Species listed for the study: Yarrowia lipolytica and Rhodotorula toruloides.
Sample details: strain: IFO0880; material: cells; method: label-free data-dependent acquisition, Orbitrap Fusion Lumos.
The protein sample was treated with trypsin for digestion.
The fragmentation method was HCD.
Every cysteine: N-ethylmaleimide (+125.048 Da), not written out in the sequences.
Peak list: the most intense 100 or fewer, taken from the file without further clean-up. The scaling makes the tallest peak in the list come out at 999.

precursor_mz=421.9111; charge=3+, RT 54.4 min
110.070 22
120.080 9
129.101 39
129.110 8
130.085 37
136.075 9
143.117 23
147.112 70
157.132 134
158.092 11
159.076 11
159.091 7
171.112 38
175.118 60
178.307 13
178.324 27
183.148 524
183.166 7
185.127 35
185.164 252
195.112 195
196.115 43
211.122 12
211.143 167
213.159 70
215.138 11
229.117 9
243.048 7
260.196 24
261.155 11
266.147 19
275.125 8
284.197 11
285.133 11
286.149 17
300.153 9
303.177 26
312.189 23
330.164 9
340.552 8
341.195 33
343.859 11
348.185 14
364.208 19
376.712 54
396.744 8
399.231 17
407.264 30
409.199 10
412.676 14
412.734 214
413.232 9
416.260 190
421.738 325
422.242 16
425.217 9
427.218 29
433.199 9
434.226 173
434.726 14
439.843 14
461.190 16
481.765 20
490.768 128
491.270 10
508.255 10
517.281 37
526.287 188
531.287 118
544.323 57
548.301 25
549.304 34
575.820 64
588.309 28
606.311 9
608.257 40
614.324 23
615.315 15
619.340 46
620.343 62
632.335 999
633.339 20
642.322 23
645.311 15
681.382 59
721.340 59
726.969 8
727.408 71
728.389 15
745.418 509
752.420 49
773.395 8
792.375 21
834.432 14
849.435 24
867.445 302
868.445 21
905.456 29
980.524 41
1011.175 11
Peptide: IVALN(deam)AHHFLK (prob. 0.99)
Modifications: deamidation on N5
Chemical formula: C60H94N16O14
Monoisotopic mass: 1262.7135 Da
Precursor error: -1.6 ppm
Bonds covered: 10 of 10
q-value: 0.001
Neutral mass: 1262.711 Da
Marked peaks:
110.070: imm(H)
120.080: imm(F)
129.101: y1-H2O
130.085: y1-NH3
147.112: y1
185.164: a2
213.159: b2
260.196: y2
284.197: b3
300.153: int(ALN(deam))
341.195: y5++
376.712: y6++
407.264: y3
434.226: y7++
434.726: y7++ 13C
461.190: int(N(deam)AHH)
490.768: y8++
491.270: y8++ 13C
526.287: y9++
544.323: y4
575.820: y10++
681.382: y5
752.420: y6
867.445: y7
868.445: y7 13C
980.524: y8